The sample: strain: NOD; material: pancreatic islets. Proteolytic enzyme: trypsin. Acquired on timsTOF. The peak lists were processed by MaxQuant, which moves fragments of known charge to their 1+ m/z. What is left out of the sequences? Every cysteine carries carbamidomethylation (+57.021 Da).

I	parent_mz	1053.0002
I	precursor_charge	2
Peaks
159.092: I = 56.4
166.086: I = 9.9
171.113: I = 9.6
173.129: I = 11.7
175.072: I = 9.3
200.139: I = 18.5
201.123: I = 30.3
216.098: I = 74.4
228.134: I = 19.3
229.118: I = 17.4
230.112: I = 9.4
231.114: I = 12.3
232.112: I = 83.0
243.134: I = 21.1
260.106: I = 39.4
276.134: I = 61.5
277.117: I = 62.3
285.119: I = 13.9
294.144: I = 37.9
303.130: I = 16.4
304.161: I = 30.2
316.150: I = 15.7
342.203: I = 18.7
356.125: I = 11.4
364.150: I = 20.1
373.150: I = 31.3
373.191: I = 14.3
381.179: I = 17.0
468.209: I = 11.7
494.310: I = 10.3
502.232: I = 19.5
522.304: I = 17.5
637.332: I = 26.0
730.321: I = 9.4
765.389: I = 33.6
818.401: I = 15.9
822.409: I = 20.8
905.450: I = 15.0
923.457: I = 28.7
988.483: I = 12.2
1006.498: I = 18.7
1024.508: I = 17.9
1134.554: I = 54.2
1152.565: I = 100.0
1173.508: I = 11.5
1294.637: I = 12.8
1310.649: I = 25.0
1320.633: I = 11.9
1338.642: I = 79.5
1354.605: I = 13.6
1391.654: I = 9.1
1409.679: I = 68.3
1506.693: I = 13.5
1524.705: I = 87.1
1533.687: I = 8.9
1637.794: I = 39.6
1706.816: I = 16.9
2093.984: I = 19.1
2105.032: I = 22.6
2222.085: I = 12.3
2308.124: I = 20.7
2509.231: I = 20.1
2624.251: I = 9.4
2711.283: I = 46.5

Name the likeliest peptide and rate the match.
AVTLHDQGTTQWADLSSQF 99%

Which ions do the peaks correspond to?
1152.565 [b11], 1524.705 [b14], 1338.642 [b12], 216.098 [SQ internal], 1409.679 [b13], 277.117 [y2-NH3], 276.134 [y2-H2O], 159.092 [imm(W)], 1134.554 [b11-H2O], 1637.794 [b15], 294.144 [y2], 765.389 [b7], 373.150 [WAD internal], 201.123 [VT internal], 923.457 [b9], 637.332 [b6], 1310.649 [a12], 822.409 [b8], 364.150 [y3-NH3], 1006.498 [b10-H2O], 1024.508 [b10], 522.304 [b5], 229.118 [DL internal], 381.179 [y3], 1706.816 [b16-H2O], 303.130 [SSQ internal], 316.150 [DLS internal], 905.450 [b9-H2O], 285.119 [SSQ-H2O internal], 1506.693 [b14-H2O], 1320.633 [b12-H2O], 173.129 [VT-CO internal], 468.209 [y4], 494.310 [a5], 166.086 [y1], 171.113 [b2], 230.112 [TQ internal], 175.072 [SS internal]

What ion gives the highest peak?
The annotation at m/z 1152.565 is b11, which stands for the first 11 residues (AVTLHDQGTTQ), charge 1+.